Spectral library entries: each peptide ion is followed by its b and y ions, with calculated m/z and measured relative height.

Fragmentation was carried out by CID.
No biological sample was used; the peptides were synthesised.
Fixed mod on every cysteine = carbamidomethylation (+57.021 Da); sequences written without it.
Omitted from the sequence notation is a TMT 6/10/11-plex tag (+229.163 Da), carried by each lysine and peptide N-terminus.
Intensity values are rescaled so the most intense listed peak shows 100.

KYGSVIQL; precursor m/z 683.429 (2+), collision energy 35
260.160	2	y(2)
373.245	1	y(3)
447.776	16	b(4)++
497.310	53	b(5)++
553.852	85	b(6)++
587.428	8	b(1)
617.882	100	b(7)++
750.491	2	b(2)
779.430	1	y(7)
807.513	1	b(3)
894.545	4	b(4)
993.613	14	b(5)
1106.697	22	b(6)

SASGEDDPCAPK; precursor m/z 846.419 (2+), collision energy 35
317.202	2	b(1)
376.276	3	y(1)
388.239	2	b(2)
473.328	26	y(2)
475.271	2	b(3)
544.366	5	y(3)
661.335	5	b(5)
704.396	2	y(4)
776.362	29	b(6)
801.449	100	y(5)
891.389	96	b(7)
916.476	13	y(6)
1031.503	2	y(7)
1148.473	3	b(9)
1217.567	2	y(9)
1219.510	10	b(10)
1304.599	2	y(10)
1375.636	1	y(11)

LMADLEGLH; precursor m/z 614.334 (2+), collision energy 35
269.161	3	y(2)
326.182	12	y(3)
342.172	2	y(6)++
343.254	5	b(1)
443.210	2	y(8)++
455.225	5	y(4)
474.295	4	b(2)
545.332	5	b(3)
568.309	32	y(5)
660.359	56	b(4)
683.336	1	y(6)
754.373	2	y(7)
773.443	12	b(5)
885.413	5	y(8)
902.485	31	b(6)
959.507	43	b(7)
1072.591	100	b(8)

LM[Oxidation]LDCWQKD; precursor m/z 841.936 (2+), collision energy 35
343.254	22	b(1)
490.290	9	b(2)
491.303	21	y(2)
540.753	3	y(6)++
597.295	1	y(7)++
603.374	8	b(3)
619.361	15	y(3)
670.812	4	y(8)++
718.401	53	b(4)
775.417	62	b(8)++
805.441	18	y(4)
878.431	4	b(5)
965.471	100	y(5)
1064.511	6	b(6)
1080.498	21	y(6)
1192.569	8	b(7)
1193.582	19	y(7)
1340.618	11	y(8)

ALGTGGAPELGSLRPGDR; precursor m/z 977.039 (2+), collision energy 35
301.207	2	b(1)
414.291	3	b(2)
444.220	4	y(4)
471.313	2	b(3)
572.361	2	b(4)
629.382	2	b(5)
686.403	5	b(6)
755.433	3	b(14)++
757.441	9	b(7)
826.939	2	y(17)++
854.493	2	b(8)
889.984	100	b(17)++
983.536	5	b(9)
1096.620	2	b(10)
1153.641	1	b(11)
1353.758	1	b(13)
1509.859	6	b(14)
1778.960	17	b(17)

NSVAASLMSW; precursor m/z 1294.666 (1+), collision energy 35
431.245	9	b(2)
530.314	24	b(3)
601.351	30	b(4)
672.388	38	b(5)
759.420	41	b(6)
765.360	2	y(7)
872.504	53	b(7)
951.460	1	y(9)
1003.544	96	b(8)
1090.576	100	b(9)

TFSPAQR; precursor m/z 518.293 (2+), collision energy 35
175.119	25	y(1)
303.178	8	y(2)
331.218	25	b(1)
471.267	17	y(4)
478.286	100	b(2)
558.299	17	y(5)
565.318	67	b(3)
662.371	17	b(4)
705.368	50	y(6)
733.408	58	b(5)
861.467	42	b(6)